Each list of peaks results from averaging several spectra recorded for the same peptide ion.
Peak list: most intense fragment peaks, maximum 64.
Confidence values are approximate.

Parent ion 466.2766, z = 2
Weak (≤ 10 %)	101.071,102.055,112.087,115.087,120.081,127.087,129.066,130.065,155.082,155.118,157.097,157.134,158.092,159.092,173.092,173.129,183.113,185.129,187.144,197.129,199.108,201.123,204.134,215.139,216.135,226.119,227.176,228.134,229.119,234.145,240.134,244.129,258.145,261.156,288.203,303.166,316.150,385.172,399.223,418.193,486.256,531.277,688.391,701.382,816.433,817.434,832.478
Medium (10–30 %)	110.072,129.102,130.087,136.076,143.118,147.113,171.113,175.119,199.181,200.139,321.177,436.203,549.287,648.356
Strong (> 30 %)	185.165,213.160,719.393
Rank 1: VIAVLDSSK
Assignment confidence: 99%
PTMs: none | Theoretical neutral mass: 930.5386 Da | Share of listed intensity explained: 69%
Peak assignments: y1 = 147.11; y2 = 234.15; y3 = 321.18; y4 = 436.20; y5 = 549.29; y6 = 648.36; y7 = 719.39; y8 = 832.48; b2 = 213.16; y1-18 = 129.10; y1-17 = 130.09; y2-18 = 216.14; y3-18 = 303.17; y4-18 = 418.19; y5-18 = 531.28; y7-18 = 701.38; a2 = 185.17; int(AV-28) = 143.12; int(IA-28) = 157.13; int(AV) = 171.11; int(IA) = 185.13; int(LD-28) = 201.12; int(LD) = 229.12; int(LDS) = 316.15; int(AVLD) = 399.22

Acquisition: The biological material was derived from Escherichia coli. Precursor fragmentation: HCD.